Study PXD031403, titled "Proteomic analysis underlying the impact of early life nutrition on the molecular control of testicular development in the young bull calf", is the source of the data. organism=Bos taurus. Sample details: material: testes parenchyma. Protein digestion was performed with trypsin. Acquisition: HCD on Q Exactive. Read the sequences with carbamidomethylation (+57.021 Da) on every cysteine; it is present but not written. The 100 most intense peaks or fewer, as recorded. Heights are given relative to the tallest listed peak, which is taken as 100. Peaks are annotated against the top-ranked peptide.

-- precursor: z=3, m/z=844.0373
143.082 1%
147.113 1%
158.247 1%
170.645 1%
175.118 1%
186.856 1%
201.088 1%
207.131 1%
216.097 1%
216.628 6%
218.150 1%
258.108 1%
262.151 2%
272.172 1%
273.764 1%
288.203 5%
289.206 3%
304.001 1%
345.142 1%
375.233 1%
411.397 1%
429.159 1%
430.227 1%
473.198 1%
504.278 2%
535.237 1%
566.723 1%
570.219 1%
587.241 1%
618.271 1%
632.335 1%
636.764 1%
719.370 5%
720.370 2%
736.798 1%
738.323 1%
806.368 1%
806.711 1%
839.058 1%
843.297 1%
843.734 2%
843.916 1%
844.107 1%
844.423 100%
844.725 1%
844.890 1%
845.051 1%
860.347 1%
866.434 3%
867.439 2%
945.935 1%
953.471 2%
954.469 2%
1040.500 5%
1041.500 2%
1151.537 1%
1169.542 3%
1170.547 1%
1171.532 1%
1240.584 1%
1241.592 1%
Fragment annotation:
175.118	y1 +R
262.151	y2 +S
375.233	y3 +I
504.278	y4 +E
632.335	y5 +Q
719.370	y6 +S
866.434	y7 +F
953.471	y8 +S
1040.500	y9 +S
1169.542	y10 +E
1240.584	y11 +A
143.082	b2 +AA
258.108	b3 +D
345.142	b4 +S
473.198	b5 +Q
587.241	b6 +N
860.347	b9 +SGE
1151.537	y10-H2O
570.219	b6-NH3
201.088	int. AE
216.097	int. SQ
720.370	y6 M+1
867.439	y7 M+1
954.469	y8 M+1
1041.500	y9 M+1
1170.547	y10 M+1
1241.592	y11 M+1
Putative peptide: AADSQNSGEGNTGTAESSFSQEISR
Match probability: 99%
Modified residues: none
Mass error: +1.9 ppm
Intensity explained: 23%
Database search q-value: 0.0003
From protein: Nucleoprotein TPR (TPR, A0AAA9T4R9)
Species: Bos taurus
Measured neutral mass: 2529.090 Da